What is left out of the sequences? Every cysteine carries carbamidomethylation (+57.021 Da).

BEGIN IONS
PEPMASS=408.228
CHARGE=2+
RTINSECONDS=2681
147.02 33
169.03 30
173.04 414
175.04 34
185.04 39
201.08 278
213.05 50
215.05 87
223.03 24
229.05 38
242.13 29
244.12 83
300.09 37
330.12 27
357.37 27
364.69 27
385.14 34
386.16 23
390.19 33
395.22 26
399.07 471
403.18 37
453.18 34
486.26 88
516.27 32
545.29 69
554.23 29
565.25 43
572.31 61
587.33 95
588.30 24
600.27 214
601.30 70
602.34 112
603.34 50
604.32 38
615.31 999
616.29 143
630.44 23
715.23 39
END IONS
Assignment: SLEELPK, probability 0.99
Chemical formula: C36H62N8O13 | Theoretical neutral mass: 814.4436 Da | Bonds covered: 6 of 6 | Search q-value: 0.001 | Taxon: Thermaerobacillus caldiproteolyticus
Annotation: y5 at 615.31; parent-H2O^2+ at 399.07; a2 at 173.04; b2 at 201.08; y5 M+1 at 616.29; y4 at 486.26; y2 at 244.12; b5 at 572.31; y1 at 147.02; b5-H2O at 554.23; y3 at 357.37; y6^2+ at 364.69; b3 at 330.12

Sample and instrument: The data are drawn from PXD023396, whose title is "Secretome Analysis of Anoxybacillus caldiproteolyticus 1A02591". The analysed material came from Thermaerobacillus caldiproteolyticus. The sample: strain: 1A02591; material: culture supernatant (secretome); medium: casein medium (0.3% casein, 0.2% yeast extract, artificial seawater, pH 7.5); time: 12 h growth at 55°C; extract: TCA/acetone precipitated proteins, trypsin digest; genome: JAEILW000000000. Digestion: trypsin. Spectra from LTQ Orbitrap Elite, fragmentation method CID. Fragment masses are of low resolution, good to about 0.5 m/z.